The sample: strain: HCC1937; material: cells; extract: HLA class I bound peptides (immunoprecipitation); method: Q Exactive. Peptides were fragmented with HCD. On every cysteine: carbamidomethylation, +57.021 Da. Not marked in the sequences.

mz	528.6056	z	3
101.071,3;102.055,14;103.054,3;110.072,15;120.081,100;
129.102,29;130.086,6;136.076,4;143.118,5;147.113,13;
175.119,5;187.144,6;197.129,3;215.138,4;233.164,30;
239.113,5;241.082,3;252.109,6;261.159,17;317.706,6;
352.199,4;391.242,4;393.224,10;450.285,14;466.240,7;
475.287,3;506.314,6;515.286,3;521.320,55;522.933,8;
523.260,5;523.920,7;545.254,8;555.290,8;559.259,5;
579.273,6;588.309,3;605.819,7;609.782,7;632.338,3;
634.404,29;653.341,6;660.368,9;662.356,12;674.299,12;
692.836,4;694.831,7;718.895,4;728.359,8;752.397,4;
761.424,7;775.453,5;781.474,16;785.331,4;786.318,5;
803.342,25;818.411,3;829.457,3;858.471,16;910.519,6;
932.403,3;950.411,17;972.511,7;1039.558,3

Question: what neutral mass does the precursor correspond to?
That works out to 1582.795 Da: (m/z − 1.00728) × 3.

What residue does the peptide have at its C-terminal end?
K (lysine).

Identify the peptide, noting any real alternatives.
KADTEEEFLAFRK
Estimated confidence: high, 99%
Could also be: none

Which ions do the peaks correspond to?
* 102.055 = imm. E
* 120.081 = imm. F
* 129.102 = y1-H2O
* 130.086 = y1-NH3
* 147.113 = y1
* 233.164 = internal FL-CO
* 261.159 = internal FL
* 317.706 = y5++
* 391.242 = y6++
* 450.285 = y3
* 521.320 = y4
* 522.933 = parent-NH3+++
* 545.254 = b5
* 559.259 = b10-NH3++
* 634.404 = y5
* 674.299 = b6
* 692.836 = y11++
* 728.359 = y12++
* 781.474 = y6
* 785.331 = b7-H2O
* 786.318 = b7-NH3
* 803.342 = b7
* 910.519 = y7
* 932.403 = b8-H2O
* 950.411 = b8
* 1039.558 = y8

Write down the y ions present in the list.
y1, y3, y4, y5, y6, y7, y8, y11 and y12.

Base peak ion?
The signal at m/z 120.081 is annotated imm. F: the immonium ion of phenylalanine.